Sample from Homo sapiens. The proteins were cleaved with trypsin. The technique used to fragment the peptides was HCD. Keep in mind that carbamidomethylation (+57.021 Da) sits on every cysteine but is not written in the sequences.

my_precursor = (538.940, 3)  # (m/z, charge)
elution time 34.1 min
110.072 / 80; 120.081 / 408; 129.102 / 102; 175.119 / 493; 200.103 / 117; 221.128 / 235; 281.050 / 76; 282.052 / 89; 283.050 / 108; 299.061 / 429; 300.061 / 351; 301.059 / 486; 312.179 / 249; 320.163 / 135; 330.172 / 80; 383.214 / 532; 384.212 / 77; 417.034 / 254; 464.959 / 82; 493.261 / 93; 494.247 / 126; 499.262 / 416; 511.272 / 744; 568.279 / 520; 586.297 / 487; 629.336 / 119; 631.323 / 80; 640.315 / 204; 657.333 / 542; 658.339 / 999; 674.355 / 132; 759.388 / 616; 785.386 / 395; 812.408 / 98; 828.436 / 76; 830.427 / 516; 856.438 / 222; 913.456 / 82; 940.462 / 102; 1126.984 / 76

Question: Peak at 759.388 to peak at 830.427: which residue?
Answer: Between the peaks lies a gap of 71.039, matching alanine (A), for which the residue mass is 71.037.

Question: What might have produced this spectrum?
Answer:
  [Carbamyl]-GRLESAQATFQAHR, 0.99

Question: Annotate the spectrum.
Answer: 175.119 -> y1, 312.179 -> y2, 383.214 -> y3, 511.272 -> y4, 658.339 -> y5, 759.388 -> y6, 830.427 -> y7, 499.262 -> b4, 586.297 -> b5, 657.333 -> b6, 785.386 -> b7, 856.438 -> b8, 493.261 -> y4-H2O, 494.247 -> y4-NH3, 812.408 -> y7-H2O, 568.279 -> b5-H2O, 320.163 -> b6-H2O++, 629.336 -> a6, 828.436 -> a8, 200.103 -> int. AQ, 110.072 -> immonium H, 120.081 -> immonium F

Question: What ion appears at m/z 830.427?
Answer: The peak at m/z 830.427 belongs to y7, i.e. the last 7 residues (ATFQAHR), charge 1+.

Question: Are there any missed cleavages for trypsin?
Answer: The missed-cleavage count is 1, with no cut after R2.

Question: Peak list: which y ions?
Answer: y1, y2, y3, y4, y5, y6 and y7.